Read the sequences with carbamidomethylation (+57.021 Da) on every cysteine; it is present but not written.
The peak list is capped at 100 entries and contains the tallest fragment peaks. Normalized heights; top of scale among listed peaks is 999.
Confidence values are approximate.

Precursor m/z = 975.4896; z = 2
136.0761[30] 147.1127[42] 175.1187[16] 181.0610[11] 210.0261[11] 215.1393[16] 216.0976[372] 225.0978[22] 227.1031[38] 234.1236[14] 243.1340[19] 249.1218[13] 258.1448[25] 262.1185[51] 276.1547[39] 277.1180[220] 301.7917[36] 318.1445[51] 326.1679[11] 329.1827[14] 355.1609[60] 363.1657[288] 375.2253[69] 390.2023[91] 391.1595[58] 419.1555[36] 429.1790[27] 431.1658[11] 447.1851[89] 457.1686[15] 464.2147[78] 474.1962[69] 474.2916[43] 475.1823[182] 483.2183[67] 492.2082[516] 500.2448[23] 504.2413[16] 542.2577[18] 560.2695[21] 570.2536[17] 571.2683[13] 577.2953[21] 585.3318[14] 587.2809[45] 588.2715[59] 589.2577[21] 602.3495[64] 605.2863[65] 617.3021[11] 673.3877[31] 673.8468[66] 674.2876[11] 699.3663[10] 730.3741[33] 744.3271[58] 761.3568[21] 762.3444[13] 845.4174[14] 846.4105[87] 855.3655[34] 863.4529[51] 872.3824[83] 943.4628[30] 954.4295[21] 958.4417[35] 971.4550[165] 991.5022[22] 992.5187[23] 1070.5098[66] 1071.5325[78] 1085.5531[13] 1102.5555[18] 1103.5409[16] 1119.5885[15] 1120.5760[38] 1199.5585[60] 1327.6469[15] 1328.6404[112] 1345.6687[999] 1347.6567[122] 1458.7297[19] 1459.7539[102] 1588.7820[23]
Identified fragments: [(147.1127, "y1 +K"), (276.1547, "y2 +E"), (375.2253, "y3 +V"), (474.2916, "y4 +V"), (602.3495, "y5 +Q"), (673.3877, "y6 +A"), (863.4529, "y7 +W(kyn)"), (1345.6687, "y11"), (216.0976, "b2 +TN"), (363.1657, "b3 +F"), (492.2082, "b4 +E"), (605.2863, "b5 +I"), (258.1448, "y2-H2O"), (1102.5555, "y9-NH3"), (1328.6404, "y11-NH3"), (474.1962, "b4-H2O"), (475.1823, "b4-NH3"), (587.2809, "b5-H2O"), (588.2715, "b5-NH3"), (464.2147, "a4"), (577.2953, "a5"), (215.1393, "int. EI-CO"), (227.1031, "int. PE"), (234.1236, "int. NF-CO"), (243.1340, "int. EI"), (249.1218, "int. FE-CO"), (262.1185, "int. NF"), (277.1180, "int. FE"), (355.1609, "int. PEQ"), (390.2023, "int. FEI"), (391.1595, "int. NFE"), (483.2183, "int. PEQQ"), (504.2413, "int. NFEI"), (744.3271, "int. PEQQW(kyn)A")]
Interpretation: TNFEIPEQQW(kyn)AQVVEK
Confidence: 90%
Mods: oxidation to kynurenine on W10
Calculated mass: 1948.9531 Da
Precursor error: +5.9 ppm
Intensity explained: 69%
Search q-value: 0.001
Source protein: alcohol dehydrogenase (SMACR_02442, A0A8S8ZTK0)
Location: 2-17
Organism: Sordaria macrospora
Neutral mass: 1948.965 Da
Residues the ladder does not order: T1-N2, P6-Q9

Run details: The biological source of the sample is Sordaria macrospora. Experimental condition: strain: R19027 (wild type); genotype: wild type; genome: PRJNA391581; material: mycelium; time: 7 days; medium: BMM liquid medium; method: trypsin digestion, pH 8. The digestion used trypsin.